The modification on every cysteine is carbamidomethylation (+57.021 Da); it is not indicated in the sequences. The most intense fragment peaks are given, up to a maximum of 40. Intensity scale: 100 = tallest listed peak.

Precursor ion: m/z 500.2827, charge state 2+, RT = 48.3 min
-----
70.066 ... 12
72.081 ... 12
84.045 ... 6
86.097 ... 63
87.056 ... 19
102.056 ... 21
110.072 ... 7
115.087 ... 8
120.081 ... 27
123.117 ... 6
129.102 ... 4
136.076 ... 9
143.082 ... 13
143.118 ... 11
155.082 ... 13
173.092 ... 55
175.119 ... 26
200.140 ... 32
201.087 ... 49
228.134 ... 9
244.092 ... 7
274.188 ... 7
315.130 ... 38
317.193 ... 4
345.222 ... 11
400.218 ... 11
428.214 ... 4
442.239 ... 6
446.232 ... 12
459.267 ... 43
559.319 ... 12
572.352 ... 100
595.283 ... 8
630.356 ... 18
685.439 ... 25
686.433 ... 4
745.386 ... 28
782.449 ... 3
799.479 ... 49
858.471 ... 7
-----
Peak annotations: y_5 572.352, imm(L/I) 86.097, a_2 173.092, b_2 201.087, y_7 799.479, y_4 459.267, b_3 315.130, internal-NI-CO 200.140, y_1 175.119, y_6 685.439, imm(E) 102.056, imm(N) 87.056, imm(V) 72.081, y_3 345.222, a_4 400.218, internal-NI 228.134, y_2 274.188, internal-EN 244.092, imm(E-H2O) 84.045, y_4-NH3 442.239, b_4 428.214, y_7-NH3 782.449
Rank 1: AENILNAVR, 99%
Modified residues: none; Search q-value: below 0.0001

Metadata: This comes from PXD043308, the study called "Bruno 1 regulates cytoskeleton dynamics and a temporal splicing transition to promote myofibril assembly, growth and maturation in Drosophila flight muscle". This sample is of Drosophila melanogaster origin. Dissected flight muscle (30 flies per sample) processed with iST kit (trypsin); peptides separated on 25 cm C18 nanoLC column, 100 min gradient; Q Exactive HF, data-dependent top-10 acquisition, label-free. Experimental condition: material: flight muscle. Proteolysis: trypsin. The measurements used Q Exactive HF as the mass spectrometer and HCD for fragmentation.